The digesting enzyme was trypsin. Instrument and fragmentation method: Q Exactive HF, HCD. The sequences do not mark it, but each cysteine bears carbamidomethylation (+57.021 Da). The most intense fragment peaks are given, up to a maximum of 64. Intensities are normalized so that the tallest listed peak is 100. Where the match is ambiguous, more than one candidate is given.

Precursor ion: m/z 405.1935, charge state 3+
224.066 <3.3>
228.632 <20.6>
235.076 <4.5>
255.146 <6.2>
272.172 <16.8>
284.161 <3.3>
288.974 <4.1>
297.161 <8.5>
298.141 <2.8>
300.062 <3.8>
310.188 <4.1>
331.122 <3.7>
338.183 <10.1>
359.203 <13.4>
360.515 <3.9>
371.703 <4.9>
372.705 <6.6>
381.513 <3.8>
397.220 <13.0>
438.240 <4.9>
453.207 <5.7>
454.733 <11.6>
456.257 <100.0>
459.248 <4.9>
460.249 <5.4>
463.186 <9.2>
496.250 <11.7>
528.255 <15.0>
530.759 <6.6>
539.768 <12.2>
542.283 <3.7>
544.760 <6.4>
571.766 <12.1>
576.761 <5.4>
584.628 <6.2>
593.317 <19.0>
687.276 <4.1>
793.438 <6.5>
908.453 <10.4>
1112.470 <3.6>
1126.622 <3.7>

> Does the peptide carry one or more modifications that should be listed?
Yes, oxidation on M3 and lactylation on K5.

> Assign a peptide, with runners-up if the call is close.
ASM[Oxidation]DK[Lactyl]HPSPR (confidence 90%)

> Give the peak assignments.
ion	m/z
y4++	228.632
internal SM[Oxidation]	235.076
y2-NH3	255.146
y2	272.172
y5++	297.161
internal K[Lactyl]H-CO	310.188
internal K[Lactyl]H	338.183
y3	359.203
y9+++	381.513
y6++	397.220
internal DK[Lactyl]H	453.207
y7++	454.733
y4	456.257
b8-NH3++	463.186
y8-CH4SO++	496.250
y8++	528.255
y9-CH4SO++	539.768
y9++	571.766
y5	593.317
y6	793.438
y7	908.453